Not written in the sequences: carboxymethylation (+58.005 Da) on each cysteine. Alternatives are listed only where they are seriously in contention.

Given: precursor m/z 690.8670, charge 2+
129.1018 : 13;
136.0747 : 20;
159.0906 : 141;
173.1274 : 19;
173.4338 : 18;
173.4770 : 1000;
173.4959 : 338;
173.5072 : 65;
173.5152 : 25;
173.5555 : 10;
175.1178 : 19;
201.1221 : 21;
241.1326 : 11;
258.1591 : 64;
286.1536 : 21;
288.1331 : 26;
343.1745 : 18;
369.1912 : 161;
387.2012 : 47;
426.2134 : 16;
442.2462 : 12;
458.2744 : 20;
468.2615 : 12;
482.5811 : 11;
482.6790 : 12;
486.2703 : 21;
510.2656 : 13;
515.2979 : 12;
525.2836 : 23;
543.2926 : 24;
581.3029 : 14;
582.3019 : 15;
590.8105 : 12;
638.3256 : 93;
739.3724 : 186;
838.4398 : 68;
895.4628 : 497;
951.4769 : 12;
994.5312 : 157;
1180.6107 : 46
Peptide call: VTWVGVTGATAYR
How sure: confident, 99%
Close rivals: none
Modifications: none
Elemental formula: C63H97N17O18
Matched intensity: 53%
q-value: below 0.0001
Taxon: Sus scrofa
Observed mass: 1379.719 Da
Stretches of unproven order: V1-T2, T10-Y12
Peak identities:
Imm-Y: 136.0747
Imm-W: 159.0906
a2: 173.1274
y1: 175.1178
b2: 201.1221
int(WV-CO): 258.1591
int(WV): 286.1536
int(TW): 288.1331
int(WVG): 343.1745
b3-H2O: 369.1912
b3: 387.2012
int(WVGV): 442.2462
a4: 458.2744
b4-H2O: 468.2615
b4: 486.2703
y4: 510.2656
a5: 515.2979
b5-H2O: 525.2836
b5: 543.2926
y5: 581.3029
y11 2+: 590.8105
y6: 638.3256
y7: 739.3724
y8: 838.4398
y9: 895.4628
y10: 994.5312
y11: 1180.6107

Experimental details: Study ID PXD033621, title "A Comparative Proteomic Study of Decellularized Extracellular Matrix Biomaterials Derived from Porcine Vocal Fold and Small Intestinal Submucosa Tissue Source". Origin (species): Sus scrofa. Experimental condition: material: vocal fold; treatment: decellularized. Protease: trypsin. Instrument of acquisition: Orbitrap Fusion.